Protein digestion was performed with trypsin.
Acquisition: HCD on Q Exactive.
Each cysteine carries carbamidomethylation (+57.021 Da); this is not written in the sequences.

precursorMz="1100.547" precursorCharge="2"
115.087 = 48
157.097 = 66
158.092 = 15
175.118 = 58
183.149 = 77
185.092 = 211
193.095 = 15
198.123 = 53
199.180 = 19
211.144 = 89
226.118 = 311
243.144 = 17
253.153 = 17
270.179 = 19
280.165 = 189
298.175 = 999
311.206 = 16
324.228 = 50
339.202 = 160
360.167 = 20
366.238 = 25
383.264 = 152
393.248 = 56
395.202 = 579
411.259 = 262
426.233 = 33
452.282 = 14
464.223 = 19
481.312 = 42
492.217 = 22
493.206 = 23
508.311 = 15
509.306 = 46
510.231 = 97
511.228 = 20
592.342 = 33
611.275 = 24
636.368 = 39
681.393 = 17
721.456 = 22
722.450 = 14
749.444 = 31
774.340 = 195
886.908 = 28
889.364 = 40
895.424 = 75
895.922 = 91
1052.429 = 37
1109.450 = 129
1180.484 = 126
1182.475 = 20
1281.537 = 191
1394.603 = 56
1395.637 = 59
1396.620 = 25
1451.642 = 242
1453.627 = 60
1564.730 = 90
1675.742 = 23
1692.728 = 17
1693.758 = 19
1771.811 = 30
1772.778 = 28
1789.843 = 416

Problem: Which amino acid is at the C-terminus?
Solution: Arginine (R).

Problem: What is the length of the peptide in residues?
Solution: 20 residues long.

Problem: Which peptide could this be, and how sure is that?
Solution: SPLLPQLGLTAGYDYTN(deam)GYR
Certainty: 0.99

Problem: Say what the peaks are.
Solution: 175.12 -> y1 | 395.20 -> y3 | 510.23 -> y4 | 611.28 -> y5 | 774.34 -> y6 | 889.36 -> y7 | 1052.43 -> y8 | 1109.45 -> y9 | 1180.48 -> y10 | 1281.54 -> y11 | 1394.60 -> y12 | 1451.64 -> y13 | 1564.73 -> y14 | 1789.84 -> y16 | 895.42 -> y16++ | 185.09 -> b2 | 298.18 -> b3 | 411.26 -> b4 | 508.31 -> b5 | 636.37 -> b6 | 749.44 -> b7 | 158.09 -> y1-NH3 | 492.22 -> y4-H2O | 493.21 -> y4-NH3 | 1675.74 -> y15-NH3 | 1771.81 -> y16-H2O | 886.91 -> y16-NH3++ | 280.17 -> b3-H2O | 393.25 -> b4-H2O | 157.10 -> a2 | 270.18 -> a3 | 383.26 -> a4 | 721.46 -> a7 | 183.15 -> internal PL-CO | 198.12 -> internal PQ-CO | 211.14 -> internal PL | 226.12 -> internal PQ | 324.23 -> internal PLL | 339.20 -> internal LPQ | 452.28 -> internal LLPQ | 509.31 -> internal PQLGL | 895.92 -> y16++ 13C

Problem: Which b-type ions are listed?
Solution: b2, b3, b4, b5, b6 and b7.

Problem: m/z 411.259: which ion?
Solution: Ion: b4. m/z: 411.259. Corresponds to the first 4 residues (SPLL), charge 1+.

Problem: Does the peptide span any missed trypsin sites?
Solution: The peptide contains none.